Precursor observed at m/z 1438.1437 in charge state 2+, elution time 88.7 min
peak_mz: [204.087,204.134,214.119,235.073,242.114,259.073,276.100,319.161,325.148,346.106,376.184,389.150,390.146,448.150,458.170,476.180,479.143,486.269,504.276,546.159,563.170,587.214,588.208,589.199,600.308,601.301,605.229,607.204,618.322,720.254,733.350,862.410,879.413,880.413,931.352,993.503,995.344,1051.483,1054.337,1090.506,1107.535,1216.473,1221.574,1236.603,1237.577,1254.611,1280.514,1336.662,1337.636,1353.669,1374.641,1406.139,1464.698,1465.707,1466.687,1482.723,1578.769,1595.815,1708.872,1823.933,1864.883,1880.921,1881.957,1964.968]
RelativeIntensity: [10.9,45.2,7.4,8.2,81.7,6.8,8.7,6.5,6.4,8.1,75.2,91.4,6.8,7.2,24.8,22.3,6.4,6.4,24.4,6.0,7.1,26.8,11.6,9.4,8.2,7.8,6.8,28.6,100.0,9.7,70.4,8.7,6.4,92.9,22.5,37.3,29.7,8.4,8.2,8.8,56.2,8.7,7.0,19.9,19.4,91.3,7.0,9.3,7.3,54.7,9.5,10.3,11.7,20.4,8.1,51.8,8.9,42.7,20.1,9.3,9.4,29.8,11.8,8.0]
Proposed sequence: [Acetyl]-AQM[Oxidation]SEDQM[Oxidation]GDILEVFNLFDNKGDGK - 0.99
Modifications: acetylation on the N-terminus, oxidation on M3 and oxidation on M8; Share of listed intensity explained: 88%; Bonds covered: 21 of 24; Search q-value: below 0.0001; From protein: EF-hand domain-containing protein (DPMN_078217, A0A9D4BQB1); Location: 2-26; Species: Dreissena polymorpha; Order taken from the database: A1-Q2, Q7-M8, G24-K25
Peaks accounted for:
m/z 204.134: y_2
m/z 214.119: a_2
m/z 235.073: internal M[Oxidation]S
m/z 242.114: b_2
m/z 276.100: internal QM[Oxidation]
m/z 319.161: y_3
m/z 325.148: b_3-CH4SO
m/z 376.184: y_4
m/z 389.150: b_3
m/z 448.150: internal DQM[Oxidation]G
m/z 458.170: b_4-H2O
m/z 476.180: b_4
m/z 479.143: internal M[Oxidation]SED
m/z 486.269: y_5-H2O
m/z 504.276: y_5
m/z 587.214: b_5-H2O
m/z 588.208: b_5-NH3
m/z 600.308: y_6-H2O
m/z 601.301: y_6-NH3
m/z 605.229: b_5
m/z 618.322: y_6
m/z 720.254: b_6
m/z 733.350: y_7
m/z 862.410: y_8-H2O
m/z 880.413: y_8
m/z 931.352: b_8-CH4SO
m/z 993.503: y_9
m/z 995.344: b_8
m/z 1090.506: y_10-NH3
m/z 1107.535: y_10
m/z 1216.473: b_11-CH4SO
m/z 1236.603: y_11-H2O
m/z 1237.577: y_11-NH3
m/z 1254.611: y_11
m/z 1336.662: y_12-NH3
m/z 1353.669: y_12
m/z 1406.139: p-CH4SO²⁺
m/z 1464.698: y_13-H2O
m/z 1465.707: y_13-NH3
m/z 1482.723: y_13
m/z 1578.769: y_14-NH3
m/z 1595.815: y_14
m/z 1708.872: y_15
m/z 1823.933: y_16
m/z 1880.921: y_17

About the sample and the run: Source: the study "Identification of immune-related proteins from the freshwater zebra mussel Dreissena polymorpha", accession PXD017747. The sample was obtained from Dreissena polymorpha. The enzyme used for digestion was trypsin. MS/MS acquired on Q Exactive HF.